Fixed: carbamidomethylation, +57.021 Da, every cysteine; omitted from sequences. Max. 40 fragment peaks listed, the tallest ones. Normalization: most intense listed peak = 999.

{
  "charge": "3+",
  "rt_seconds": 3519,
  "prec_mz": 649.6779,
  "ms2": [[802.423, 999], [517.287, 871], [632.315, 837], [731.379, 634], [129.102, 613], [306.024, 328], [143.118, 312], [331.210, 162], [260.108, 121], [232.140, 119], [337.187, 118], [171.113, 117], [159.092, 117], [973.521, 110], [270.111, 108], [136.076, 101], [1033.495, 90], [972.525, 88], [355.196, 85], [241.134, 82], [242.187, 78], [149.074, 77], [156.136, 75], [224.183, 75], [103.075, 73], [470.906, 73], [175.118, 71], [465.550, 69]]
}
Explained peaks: 175.118: y1, 232.140: y2, 331.210: y3, 517.287: y4, 632.315: y5, 731.379: y6, 802.423: y7, 972.525: y9, 242.187: b2, 143.118: internal-GI-28, 171.113: internal-GI, 260.108: internal-MQ, 136.076: Y immonium, 159.092: W immonium
Likeliest peptide: LKYVMQPDGIAVDWVGR
Match confidence: 99%
PTMs: none; Calculated monoisotopic mass: 1946.0084 Da; Share of listed intensity explained: 70%; Cleavages seen: 9 of 16; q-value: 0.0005; Observed mass: 1946.012 Da; Order not fixed by the main ion series: L1-K2, Y3-D8, G9-I10

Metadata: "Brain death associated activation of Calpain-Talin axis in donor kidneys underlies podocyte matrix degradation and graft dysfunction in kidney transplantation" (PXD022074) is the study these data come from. Biological source: Homo sapiens. The study asks whether proteolytic degradation of podocyte cytoskeletal proteins in kidneys donated after brain death relates to post-transplant graft dysfunction. Pooled donor kidney biopsies from suboptimal and good outcome groups were separated by SDS-PAGE, and gel lanes were cut into slices for protein topography and migration analysis (PROTOMAP). Each pool was run in two aliquot lanes. Sample conditions: run type: fraction series; material: kidney cortex biopsy, pooled; fraction: gel slice 01. Protein digestion was performed with trypsin. For these measurements the instrument was Q Exactive HF.